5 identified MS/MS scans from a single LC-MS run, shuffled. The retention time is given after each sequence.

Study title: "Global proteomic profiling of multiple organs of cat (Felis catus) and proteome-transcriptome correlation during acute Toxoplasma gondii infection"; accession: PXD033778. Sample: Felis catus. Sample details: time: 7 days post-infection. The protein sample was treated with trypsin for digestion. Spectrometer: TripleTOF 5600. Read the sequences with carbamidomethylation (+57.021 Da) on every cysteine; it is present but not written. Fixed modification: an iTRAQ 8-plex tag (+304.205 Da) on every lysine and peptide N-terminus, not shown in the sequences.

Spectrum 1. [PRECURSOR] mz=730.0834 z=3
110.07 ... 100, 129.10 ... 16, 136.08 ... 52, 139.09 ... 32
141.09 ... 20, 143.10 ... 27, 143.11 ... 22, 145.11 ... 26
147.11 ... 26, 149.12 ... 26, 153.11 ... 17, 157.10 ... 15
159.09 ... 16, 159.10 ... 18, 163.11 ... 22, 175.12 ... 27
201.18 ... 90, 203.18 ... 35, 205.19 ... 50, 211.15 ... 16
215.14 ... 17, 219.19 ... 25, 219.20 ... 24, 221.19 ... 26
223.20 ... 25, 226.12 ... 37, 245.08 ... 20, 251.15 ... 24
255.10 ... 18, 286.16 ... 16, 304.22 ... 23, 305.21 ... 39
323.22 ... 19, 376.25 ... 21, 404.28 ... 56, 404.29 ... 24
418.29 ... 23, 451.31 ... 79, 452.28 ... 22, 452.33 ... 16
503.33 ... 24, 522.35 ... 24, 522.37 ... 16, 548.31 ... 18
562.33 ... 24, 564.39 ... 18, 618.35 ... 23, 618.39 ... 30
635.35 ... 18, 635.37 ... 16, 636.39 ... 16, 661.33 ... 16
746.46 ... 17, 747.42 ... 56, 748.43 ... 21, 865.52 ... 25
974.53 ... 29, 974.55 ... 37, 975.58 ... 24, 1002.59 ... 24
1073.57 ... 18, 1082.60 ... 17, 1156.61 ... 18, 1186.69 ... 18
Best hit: VVDELNVLHTELAK (confidence 90%)
Peak identities: 110.07 = imm H, 404.28 = b1, 451.31 = y1, 522.35 = y2, 746.46 = y4-H2O, 747.42 = b4, 865.52 = y5, 974.55 = b6, 1002.59 = y6, 1186.69 = b8
Eluted at 37.1 min

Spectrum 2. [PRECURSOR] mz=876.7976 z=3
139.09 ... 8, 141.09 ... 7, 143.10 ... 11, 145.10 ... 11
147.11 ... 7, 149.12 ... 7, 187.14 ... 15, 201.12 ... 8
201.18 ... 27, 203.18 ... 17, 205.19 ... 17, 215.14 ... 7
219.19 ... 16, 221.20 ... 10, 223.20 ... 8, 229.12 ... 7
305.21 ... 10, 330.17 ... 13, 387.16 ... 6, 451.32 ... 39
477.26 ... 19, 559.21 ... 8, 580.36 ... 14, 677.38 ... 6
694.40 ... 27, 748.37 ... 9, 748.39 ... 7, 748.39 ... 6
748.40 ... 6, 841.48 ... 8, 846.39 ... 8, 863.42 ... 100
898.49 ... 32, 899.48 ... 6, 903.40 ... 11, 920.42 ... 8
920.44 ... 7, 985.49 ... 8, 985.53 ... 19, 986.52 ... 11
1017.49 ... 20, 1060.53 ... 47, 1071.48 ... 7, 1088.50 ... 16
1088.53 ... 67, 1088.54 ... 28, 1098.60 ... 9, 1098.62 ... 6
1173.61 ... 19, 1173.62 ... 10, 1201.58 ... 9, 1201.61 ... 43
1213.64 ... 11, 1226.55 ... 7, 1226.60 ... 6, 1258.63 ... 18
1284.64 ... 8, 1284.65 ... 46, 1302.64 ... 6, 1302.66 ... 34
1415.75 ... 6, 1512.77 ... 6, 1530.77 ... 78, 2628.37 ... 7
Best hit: GDRDDGPAITIDLSGFNEK (confidence 99%)
Peak identities: 187.14 = int(IT-CO), 201.12 = int(LS), 215.14 = int(IT), 229.12 = int(ID), 305.21 = whole tag, 330.17 = int(TID), 387.16 = int(DRD), 451.32 = y1, 477.26 = b2, 580.36 = y2, 677.38 = y3-NH3, 694.40 = y3, 748.39 = b4, 841.48 = y4, 846.39 = b5-NH3, 863.42 = b5, 898.49 = y5, 903.40 = b6-NH3, 920.44 = b6, 985.53 = y6, 1017.49 = b7, 1060.53 = a8, 1088.53 = b8, 1098.60 = y7, 1173.62 = a9, 1201.61 = b9, 1213.64 = y8, 1284.65 = b10-H2O, 1302.66 = b10, 1415.75 = b11, 1512.77 = b12-H2O, 1530.77 = b12, 2628.37 = precursor
Eluted at 31.1 min

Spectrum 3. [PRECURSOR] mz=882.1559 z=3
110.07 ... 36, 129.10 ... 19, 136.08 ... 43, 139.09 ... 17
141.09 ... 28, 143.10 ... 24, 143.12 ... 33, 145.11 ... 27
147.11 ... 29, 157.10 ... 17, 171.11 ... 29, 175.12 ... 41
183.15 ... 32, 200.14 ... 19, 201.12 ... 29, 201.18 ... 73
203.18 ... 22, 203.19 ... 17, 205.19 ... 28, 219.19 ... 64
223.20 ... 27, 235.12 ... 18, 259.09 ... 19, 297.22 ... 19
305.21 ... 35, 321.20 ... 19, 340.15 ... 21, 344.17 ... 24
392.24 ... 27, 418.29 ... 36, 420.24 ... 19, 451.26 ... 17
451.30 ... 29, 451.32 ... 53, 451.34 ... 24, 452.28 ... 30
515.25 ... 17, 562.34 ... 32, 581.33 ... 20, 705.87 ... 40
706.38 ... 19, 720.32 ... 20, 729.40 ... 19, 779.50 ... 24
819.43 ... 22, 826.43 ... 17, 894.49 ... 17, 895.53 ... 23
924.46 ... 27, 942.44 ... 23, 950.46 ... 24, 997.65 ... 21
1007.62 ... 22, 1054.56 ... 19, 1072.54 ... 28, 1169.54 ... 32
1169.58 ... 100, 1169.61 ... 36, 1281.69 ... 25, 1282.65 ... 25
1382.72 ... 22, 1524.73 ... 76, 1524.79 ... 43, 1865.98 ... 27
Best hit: SYRDDIDLQNLIDSLQK (confidence 99%)
Peak identities: 136.08 = imm Y, 392.24 = b1, 451.32 = y1, 562.34 = y2-NH3, 705.87 = b9 2+, 779.50 = y4, 819.43 = b11 2+, 826.43 = b4, 924.46 = b13-H2O 2+, 1007.62 = y6, 1054.56 = b6, 1169.58 = b7, 1282.65 = b8, 1524.79 = b10, 1865.98 = b13
Eluted at 39.3 min

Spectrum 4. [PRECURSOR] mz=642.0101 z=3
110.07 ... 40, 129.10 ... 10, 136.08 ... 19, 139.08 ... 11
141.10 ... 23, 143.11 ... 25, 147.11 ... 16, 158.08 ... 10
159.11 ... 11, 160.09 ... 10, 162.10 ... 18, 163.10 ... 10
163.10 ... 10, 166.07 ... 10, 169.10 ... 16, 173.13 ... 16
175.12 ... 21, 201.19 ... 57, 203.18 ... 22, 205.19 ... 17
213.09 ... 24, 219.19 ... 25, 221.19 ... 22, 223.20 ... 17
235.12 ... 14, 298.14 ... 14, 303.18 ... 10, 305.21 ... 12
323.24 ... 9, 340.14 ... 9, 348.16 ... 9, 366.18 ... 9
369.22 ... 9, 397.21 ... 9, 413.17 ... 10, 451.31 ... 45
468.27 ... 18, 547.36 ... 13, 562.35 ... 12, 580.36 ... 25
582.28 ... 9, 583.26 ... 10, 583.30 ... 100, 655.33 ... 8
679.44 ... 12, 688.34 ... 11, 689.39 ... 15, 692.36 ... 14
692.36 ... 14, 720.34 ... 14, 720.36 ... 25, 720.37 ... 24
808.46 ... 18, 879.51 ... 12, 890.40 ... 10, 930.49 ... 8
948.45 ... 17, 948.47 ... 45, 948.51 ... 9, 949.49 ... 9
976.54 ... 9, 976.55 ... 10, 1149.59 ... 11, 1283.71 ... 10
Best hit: YDHLDPAEVEK (confidence 99%)
Peak identities: 110.07 = imm H, 136.08 = imm Y, 305.21 = whole tag, 397.21 = int(LDPA), 451.31 = y1, 468.27 = b1, 562.35 = y2-H2O, 580.36 = y2, 583.30 = b2, 679.44 = y3, 692.36 = a3, 720.36 = b3, 720.37 = y10-NH3 2+, 808.46 = y4, 879.51 = y5, 948.47 = b5, 976.55 = y6
Eluted at 22.9 min

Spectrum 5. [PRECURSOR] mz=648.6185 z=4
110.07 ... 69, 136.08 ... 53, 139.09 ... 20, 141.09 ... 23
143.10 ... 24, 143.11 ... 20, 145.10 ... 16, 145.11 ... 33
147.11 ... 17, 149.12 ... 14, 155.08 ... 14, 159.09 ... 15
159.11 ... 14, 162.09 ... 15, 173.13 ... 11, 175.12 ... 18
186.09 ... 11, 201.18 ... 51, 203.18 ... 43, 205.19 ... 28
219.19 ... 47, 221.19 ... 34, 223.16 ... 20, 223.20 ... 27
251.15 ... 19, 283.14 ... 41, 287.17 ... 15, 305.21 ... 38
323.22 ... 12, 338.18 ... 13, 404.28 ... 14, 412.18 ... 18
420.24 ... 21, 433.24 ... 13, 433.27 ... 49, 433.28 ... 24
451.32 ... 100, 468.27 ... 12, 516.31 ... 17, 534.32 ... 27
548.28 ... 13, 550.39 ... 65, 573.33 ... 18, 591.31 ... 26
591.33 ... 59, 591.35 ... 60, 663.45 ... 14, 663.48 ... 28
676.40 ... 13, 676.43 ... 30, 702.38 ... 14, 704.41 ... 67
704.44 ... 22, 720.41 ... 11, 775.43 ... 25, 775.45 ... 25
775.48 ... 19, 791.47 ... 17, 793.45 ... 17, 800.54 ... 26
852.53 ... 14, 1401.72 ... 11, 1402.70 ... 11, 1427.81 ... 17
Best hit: QTGLAPGQEYEISLHIVK (confidence 99%)
Peak identities: 110.07 = imm H, 136.08 = imm Y, 283.14 = int(PGQ), 305.21 = y5 3+, 338.18 = int(SLH), 412.18 = int(PGQE), 433.27 = b1, 451.32 = y1, 516.31 = b2-H2O, 534.32 = b2, 550.39 = y2, 573.33 = b3-H2O, 591.35 = b3, 663.48 = y3, 676.43 = a4, 704.41 = b4, 720.41 = y17 3+, 775.45 = b5, 800.54 = y4
Eluted at 30.3 min